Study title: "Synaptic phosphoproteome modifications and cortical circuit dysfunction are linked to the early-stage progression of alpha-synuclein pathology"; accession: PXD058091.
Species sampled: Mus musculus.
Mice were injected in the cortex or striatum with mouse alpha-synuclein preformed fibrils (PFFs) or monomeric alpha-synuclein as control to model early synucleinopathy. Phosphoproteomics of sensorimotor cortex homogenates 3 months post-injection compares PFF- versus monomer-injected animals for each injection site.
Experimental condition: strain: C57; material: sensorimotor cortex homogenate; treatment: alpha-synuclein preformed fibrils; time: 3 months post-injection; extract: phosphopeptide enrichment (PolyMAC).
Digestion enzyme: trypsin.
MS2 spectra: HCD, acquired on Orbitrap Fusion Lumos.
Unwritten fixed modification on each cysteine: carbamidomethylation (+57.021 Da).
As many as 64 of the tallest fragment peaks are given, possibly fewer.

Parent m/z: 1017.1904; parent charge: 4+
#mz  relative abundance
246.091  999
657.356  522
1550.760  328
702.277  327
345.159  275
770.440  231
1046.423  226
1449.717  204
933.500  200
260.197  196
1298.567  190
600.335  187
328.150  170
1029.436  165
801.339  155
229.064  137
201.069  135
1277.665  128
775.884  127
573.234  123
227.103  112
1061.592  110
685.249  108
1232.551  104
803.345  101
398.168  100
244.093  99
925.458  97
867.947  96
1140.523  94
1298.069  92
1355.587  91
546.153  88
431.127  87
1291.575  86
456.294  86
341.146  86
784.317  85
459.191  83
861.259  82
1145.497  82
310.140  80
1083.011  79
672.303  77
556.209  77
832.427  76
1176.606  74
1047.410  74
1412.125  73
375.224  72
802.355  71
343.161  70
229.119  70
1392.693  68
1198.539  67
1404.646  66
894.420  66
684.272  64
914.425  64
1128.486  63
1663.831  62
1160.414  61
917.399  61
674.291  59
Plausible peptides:
- MNVPETMNEVLDMS[Phospho]DDEGEDAITGDTDKYLGPQDLK: confident
PTMs: phosphorylation on S14
Error: +5.5 ppm
Bond coverage: 23 of 35
Annotated peaks:
* 227.10 = int(PE)
* 229.06 = b2-NH3+
* 229.12 = int(EV)
* 244.09 = int(NE)
* 246.09 = b2+
* 260.20 = y2+
* 310.14 = int(PET-H2O)
* 328.15 = int(PET)
* 341.15 = int(PQD)
* 343.16 = int(NEV)
* 345.16 = b3+
* 375.22 = y3+
* 398.17 = int(GPQD)
* 459.19 = int(PETM)
* 573.23 = int(PETMN)
* 600.34 = y5+
* 657.36 = y6+
* 672.30 = b6+
* 702.28 = int(PETMNE)
* 770.44 = y7+
* 775.88 = y14++
* 803.35 = b7+
* 832.43 = y15++
* 867.95 = y16++
* 925.46 = y17++
* 933.50 = y8+
* 1046.42 = b9+
* 1061.59 = y9+
* 1083.01 = y20++
* 1140.52 = y21++
* 1145.50 = b10+
* 1176.61 = y10+
* 1232.55 = y23-H3PO4++
* 1277.67 = y11+
* 1298.07 = y24-H3PO4++
* 1298.57 = y24-H3PO4++ isotope
* 1355.59 = b12-H2O+
* 1392.69 = y12+
* 1412.13 = y26-H3PO4++
* 1449.72 = y13+
* 1550.76 = y14+
* 1663.83 = y15+